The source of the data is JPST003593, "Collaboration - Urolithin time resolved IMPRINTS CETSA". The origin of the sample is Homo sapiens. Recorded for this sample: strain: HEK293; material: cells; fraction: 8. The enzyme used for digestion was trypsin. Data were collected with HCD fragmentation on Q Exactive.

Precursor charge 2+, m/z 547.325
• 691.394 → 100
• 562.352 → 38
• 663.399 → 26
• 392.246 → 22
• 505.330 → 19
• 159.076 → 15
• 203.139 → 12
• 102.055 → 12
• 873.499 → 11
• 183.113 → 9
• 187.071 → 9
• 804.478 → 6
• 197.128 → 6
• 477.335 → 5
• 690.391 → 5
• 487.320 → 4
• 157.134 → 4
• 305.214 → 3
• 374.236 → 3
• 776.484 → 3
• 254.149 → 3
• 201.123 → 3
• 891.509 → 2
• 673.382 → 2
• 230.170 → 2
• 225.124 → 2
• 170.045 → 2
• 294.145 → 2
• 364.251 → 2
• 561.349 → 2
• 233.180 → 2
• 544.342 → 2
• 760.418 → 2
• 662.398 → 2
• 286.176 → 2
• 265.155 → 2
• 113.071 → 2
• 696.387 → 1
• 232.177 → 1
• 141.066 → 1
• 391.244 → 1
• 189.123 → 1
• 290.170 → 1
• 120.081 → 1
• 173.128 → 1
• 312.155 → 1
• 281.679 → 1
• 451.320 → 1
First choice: (+304.21)-SLGEISAL
Confidence in the match: 0.99
Formula: C42[13C]7H85N9[15N]2O16
Explained intensity: 86%
Species: Homo sapiens
Measured neutral mass: 1092.635 Da
Residues whose order the peaks leave open: A7-L8
Assigned peaks:
• 691.394 → 100 = b4
• 562.352 → 38 = b3
• 663.399 → 26 = a4
• 392.246 → 22 = b1
• 505.330 → 19 = b2
• 159.076 → 15 = internal SA
• 203.139 → 12 = y2
• 102.055 → 12 = immonium E
• 873.499 → 11 = b6-H2O
• 183.113 → 9 = internal IS-H2O
• 187.071 → 9 = internal GE
• 804.478 → 6 = b5
• 197.128 → 6 = n/a
• 477.335 → 5 = a2
• 690.391 → 5 = n/a
• 487.320 → 4 = b2-H2O
• 157.134 → 4 = n/a
• 305.214 → 3 = intact tag
• 374.236 → 3 = n/a
• 776.484 → 3 = a5
• 254.149 → 3 = n/a
• 201.123 → 3 = internal IS
• 891.509 → 2 = b6
• 673.382 → 2 = b4-H2O
• 230.170 → 2 = n/a
• 225.124 → 2 = n/a
• 170.045 → 2 = n/a
• 294.145 → 2 = n/a
• 364.251 → 2 = a1
• 561.349 → 2 = n/a
• 233.180 → 2 = n/a
• 544.342 → 2 = b3-H2O
• 760.418 → 2 = n/a
• 662.398 → 2 = n/a
• 286.176 → 2 = n/a
• 265.155 → 2 = n/a
• 113.071 → 2 = n/a
• 696.387 → 1 = n/a
• 232.177 → 1 = n/a
• 141.066 → 1 = internal SA-H2O
• 391.244 → 1 = n/a
• 189.123 → 1 = n/a
• 290.170 → 1 = y3
• 120.081 → 1 = n/a
• 173.128 → 1 = internal IS-CO
• 312.155 → 1 = n/a
• 281.679 → 1 = n/a
• 451.320 → 1 = n/a